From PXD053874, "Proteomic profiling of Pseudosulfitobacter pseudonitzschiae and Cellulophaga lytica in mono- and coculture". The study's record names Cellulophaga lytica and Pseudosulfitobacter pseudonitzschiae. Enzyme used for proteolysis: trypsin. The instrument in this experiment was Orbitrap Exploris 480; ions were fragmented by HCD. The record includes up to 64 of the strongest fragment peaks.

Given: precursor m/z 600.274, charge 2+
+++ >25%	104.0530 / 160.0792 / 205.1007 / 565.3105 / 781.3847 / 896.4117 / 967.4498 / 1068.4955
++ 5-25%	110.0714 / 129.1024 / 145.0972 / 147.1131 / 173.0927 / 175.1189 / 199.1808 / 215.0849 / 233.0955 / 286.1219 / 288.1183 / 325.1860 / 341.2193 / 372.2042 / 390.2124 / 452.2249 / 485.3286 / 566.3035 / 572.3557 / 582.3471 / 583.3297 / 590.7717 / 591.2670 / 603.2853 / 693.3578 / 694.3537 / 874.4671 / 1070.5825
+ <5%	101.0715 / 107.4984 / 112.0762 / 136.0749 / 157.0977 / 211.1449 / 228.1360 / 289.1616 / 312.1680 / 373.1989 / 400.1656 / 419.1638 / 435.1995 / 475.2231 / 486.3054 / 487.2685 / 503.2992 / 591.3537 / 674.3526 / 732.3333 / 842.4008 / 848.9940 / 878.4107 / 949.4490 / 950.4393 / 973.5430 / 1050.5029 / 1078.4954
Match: MTADSELYNR (prob. 0.99)
Modifications: none; Explained intensity: 63%; Backbone bonds with an ion: 9 of 9; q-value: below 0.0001; Source protein: Large ribosomal subunit protein uL23 (rplW, F0REZ4); Position in protein: 13-22; Measured neutral mass: 1198.533 Da; Order not shown by the fragments: none
Fragment assignments:
967.4498 y_8
896.4117 y_7
781.3847 y_6
1068.4955 y_9
205.1007 a_2
104.0530 imm. M
565.3105 y_4
233.0955 b_2
215.0849 b_2-H2O
452.2249 y_3
694.3537 y_5
175.1189 y_1
286.1219 b_3-H2O
145.0972 internal TA-CO
288.1183 internal TAD
591.2670 precursor-H2O++
173.0927 internal TA
289.1616 y_2
136.0749 imm. Y
475.2231 y_8-H2O++
419.1638 b_4
435.1995 y_3-NH3